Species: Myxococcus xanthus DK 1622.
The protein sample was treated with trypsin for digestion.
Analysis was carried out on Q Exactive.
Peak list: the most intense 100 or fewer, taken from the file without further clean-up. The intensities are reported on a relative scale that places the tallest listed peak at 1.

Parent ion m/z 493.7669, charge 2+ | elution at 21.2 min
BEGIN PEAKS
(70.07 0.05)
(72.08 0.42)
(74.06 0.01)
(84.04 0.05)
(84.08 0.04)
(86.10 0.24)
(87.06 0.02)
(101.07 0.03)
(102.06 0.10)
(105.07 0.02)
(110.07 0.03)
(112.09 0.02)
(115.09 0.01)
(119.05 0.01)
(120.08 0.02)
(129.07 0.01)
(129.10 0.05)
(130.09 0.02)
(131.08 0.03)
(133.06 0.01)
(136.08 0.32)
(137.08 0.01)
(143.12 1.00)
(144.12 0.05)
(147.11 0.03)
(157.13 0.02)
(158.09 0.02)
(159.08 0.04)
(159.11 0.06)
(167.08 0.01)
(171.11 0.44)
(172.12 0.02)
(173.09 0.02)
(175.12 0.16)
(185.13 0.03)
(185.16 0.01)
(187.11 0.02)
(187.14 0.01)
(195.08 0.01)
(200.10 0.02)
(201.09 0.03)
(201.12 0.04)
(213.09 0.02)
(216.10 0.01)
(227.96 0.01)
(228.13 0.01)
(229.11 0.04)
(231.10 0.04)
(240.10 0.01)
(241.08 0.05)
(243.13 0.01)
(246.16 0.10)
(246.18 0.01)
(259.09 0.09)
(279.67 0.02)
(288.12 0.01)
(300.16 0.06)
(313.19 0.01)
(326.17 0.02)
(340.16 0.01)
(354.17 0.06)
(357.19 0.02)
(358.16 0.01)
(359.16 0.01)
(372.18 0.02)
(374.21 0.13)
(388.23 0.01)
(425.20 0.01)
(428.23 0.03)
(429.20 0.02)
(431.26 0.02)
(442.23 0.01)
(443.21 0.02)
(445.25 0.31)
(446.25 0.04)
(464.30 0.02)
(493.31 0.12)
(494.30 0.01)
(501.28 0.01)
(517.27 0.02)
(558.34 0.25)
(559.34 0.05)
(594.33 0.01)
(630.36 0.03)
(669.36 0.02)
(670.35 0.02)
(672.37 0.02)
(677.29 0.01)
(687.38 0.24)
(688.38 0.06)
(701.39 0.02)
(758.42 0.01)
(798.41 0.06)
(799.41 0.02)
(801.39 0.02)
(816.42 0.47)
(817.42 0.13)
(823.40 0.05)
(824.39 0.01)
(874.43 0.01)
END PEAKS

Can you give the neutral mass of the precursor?
985.519 Da [(m/z − 1.00728) × 2].

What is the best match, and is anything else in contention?
AVEELAQAR
Confidence in the match: very high
Alternative assignments: n/a

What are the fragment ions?
72.08  immonium V
84.04  immonium E-H2O
86.10  immonium L/I
101.07  immonium Q
102.06  immonium E
112.09  immonium R-NH3
143.12  a2
144.12  a2 isotope
157.13  internal LA-CO
158.09  y1-NH3
171.11  b2
172.12  b2 isotope
175.12  y1
185.13  internal LA
200.10  internal AQ
231.10  internal EE-CO
241.08  internal EE-H2O
243.13  internal EL
246.16  y2
259.09  internal EE
279.67  y5²⁺
300.16  b3
313.19  internal LAQ
354.17  internal EEL-H2O
357.19  y3-NH3
358.16  internal VEE
372.18  internal EEL
374.21  y3
428.23  y4-NH3
429.20  b4
442.23  internal ELAQ
443.21  internal EELA
445.25  y4
446.25  y4 isotope
558.34  y5
559.34  y5 isotope
670.35  y6-NH3
687.38  y6
688.38  y6 isotope
798.41  y7-H2O
799.41  y7-H2O isotope
816.42  y7
817.42  y7 isotope

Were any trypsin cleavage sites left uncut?
No.

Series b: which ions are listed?
b2, b3 and b4.

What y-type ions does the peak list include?
y1, y2, y3, y4, y5, y6 and y7.